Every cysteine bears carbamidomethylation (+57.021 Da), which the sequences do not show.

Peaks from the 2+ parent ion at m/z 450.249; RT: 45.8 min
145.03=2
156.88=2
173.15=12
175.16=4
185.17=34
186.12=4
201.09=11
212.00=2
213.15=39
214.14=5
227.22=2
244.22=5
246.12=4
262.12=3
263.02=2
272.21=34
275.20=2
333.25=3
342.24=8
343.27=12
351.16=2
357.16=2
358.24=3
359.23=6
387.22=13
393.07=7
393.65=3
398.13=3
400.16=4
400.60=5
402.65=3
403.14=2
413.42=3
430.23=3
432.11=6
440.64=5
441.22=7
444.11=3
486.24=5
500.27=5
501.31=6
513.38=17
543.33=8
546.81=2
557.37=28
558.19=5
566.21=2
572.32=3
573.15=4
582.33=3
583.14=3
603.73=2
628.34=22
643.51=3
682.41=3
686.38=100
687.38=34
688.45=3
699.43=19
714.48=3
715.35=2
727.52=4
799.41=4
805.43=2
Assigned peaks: 173.15 is a2, 175.16 is y1, 201.09 is b2, 244.22 is a3, 272.21 is y2 or b3, 343.27 is b4, 387.22 is y3, 400.16 is b5, 500.27 is y4, 513.38 is b6, 557.37 is y5, 558.19 is y5 M+1, 628.34 is y6 or b7, 682.41 is y7-NH3, 699.43 is y7
Best candidate: SLAAGIDPR
Match probability: 0.99
Modified residues: none
Monoisotopic mass: 898.4872 Da
Intensity explained: 35%
Protein: HMG box domain-containing protein (AB1Y20_002792, A0AB34JAE1)
Position in protein: 77-85
Taxon: Prymnesium parvum
Order not shown by the fragments: S1-L2, D7-P8

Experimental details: The sample was obtained from Prymnesium parvum. Recorded for this sample: strain: 12B1; material: lyophilized cell pellet; extract: tryptic peptides (urea/SDS lysate). Digestion was done with trypsin. The mass spectrometer used was Orbitrap Fusion, with CID as the fragmentation method. Expect fragment mass errors of up to 0.5 m/z.